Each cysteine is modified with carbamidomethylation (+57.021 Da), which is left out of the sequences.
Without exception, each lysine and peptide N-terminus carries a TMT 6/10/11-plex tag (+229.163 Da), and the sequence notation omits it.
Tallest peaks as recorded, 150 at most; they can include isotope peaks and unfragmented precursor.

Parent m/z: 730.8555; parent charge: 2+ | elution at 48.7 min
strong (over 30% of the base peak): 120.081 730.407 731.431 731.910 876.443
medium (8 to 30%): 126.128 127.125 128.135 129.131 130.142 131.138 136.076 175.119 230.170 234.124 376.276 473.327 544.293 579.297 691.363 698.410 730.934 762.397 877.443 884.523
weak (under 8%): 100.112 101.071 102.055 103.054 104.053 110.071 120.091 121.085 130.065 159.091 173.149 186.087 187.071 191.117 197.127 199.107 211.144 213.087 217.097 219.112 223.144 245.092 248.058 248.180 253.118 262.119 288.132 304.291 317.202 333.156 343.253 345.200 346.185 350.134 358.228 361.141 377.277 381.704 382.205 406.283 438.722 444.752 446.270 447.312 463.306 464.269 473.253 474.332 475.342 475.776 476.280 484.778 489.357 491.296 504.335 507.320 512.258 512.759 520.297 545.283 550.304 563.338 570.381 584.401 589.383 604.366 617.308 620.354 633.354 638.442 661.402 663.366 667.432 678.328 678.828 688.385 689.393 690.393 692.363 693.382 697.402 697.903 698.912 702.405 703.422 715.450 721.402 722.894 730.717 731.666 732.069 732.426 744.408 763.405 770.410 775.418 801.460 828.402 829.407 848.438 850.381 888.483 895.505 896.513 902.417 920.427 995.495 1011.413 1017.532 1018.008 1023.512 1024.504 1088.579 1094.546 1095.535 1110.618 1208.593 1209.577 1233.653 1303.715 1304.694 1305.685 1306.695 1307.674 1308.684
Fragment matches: 253.118 is y2; 358.228 is b1; 473.253 is b2; 544.293 is b3; 691.363 is b4; 762.397 is b5; 876.443 is b6; 1023.512 is b7; 1094.546 is b8; 1208.593 is b9; 350.134 is y3-17; 663.366 is a4; 333.156 is int. FAN; 101.071 is Imm-Q; 120.081 is Imm-F; 230.170 is whole tag; 126.128 is tag reporter; 127.125 is tag reporter; 128.135 is tag reporter; 129.131 is tag reporter; 130.142 is tag reporter; 131.138 is tag reporter; 121.085 is Imm-F 13C; 692.363 is b4 13C; 763.405 is b5 13C; 877.443 is b6 13C
Peptide: QDAFANFANFS
Match confidence: very high, 99%
Mass error: +2.0 ppm
Explained intensity: 37%
Backbone bonds with an ion: 9 of 10
Neutral mass: 1459.696 Da
Peptide ends: one end was not made by the enzyme
Order not fixed by the main ion series: F10-S11

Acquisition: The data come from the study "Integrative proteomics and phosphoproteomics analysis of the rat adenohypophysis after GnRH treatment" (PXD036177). The sample was sourced from Rattus norvegicus. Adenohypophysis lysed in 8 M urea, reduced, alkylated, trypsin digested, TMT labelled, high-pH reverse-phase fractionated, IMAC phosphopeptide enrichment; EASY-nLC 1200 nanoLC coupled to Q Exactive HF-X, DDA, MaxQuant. Sample details: material: adenohypophysis; multiplexed conditions: negative control and GnRH (gonadorelin) treated. For digestion, trypsin was used. Method used for fragmentation: HCD.